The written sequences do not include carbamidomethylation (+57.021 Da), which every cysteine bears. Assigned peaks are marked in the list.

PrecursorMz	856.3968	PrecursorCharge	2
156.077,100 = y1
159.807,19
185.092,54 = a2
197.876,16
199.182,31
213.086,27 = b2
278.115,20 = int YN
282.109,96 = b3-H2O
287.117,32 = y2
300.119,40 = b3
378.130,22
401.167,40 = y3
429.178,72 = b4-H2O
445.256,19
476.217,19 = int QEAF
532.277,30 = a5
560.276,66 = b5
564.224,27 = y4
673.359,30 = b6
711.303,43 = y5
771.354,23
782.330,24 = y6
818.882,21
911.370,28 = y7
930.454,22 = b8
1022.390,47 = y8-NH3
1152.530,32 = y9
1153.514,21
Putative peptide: DPSFLIQEAFYNMH - 0.99
Precursor error: +4.6 ppm
Share of listed intensity explained: 83%
Observed mass: 1710.779 Da

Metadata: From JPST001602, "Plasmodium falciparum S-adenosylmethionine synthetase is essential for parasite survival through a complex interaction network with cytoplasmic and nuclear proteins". Sample conditions: organism: Plasmodium falciparum; strain: NF54; extract: streptavidin pull-down of biotinylated proteins; method: nanoLC-MS/MS Orbitrap Exploris 480 DDA positive mode. The peptides result from digestion with trypsin. Precursor fragmentation: HCD.